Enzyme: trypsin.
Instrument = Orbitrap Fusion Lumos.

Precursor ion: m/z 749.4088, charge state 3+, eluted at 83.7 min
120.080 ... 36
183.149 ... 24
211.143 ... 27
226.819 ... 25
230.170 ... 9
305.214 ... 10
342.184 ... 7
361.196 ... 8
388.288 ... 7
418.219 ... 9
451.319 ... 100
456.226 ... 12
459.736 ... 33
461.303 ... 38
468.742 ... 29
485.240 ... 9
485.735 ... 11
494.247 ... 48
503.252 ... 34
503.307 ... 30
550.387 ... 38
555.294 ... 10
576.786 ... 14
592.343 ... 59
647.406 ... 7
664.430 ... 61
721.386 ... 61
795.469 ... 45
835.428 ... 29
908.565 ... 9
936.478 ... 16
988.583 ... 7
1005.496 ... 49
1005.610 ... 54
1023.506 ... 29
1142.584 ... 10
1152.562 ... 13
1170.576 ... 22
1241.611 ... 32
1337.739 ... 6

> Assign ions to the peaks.
451.319: y1 +K[TMTpro], 550.387: y2 +V, 664.430: y3 +N, 795.469: y4 +M, 1005.610: y6 +PL, 503.307: y6(2+), 461.303: b2 +[TMTpro]-GV, 592.343: b3 +M, 721.386: b4 +E, 835.428: b5 +N, 936.478: b6 +T, 1023.506: b7 +S, 1170.576: b8 +F, 1241.611: b9 +A, 647.406: y3-NH3, 988.583: y6-NH3, 1005.496: b7-H2O, 1152.562: b8-H2O, 1142.584: a8, 183.149: int PL-CO, 211.143: int PL, 342.184: int PLM, 456.226: int PLMN, 555.294: int PLMNV, 120.080: Imm-F, 305.214: whole tag

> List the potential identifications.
{"[TMTpro]-GVMENTSFAPLMNVK[TMTpro]": "secure"}

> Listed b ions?
b2, b3, b4, b5, b6, b7, b8 and b9.

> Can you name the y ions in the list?
y1, y2, y3, y4 and y6.

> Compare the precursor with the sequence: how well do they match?
theoretical_mz=749.4105; error=-2.2 ppm.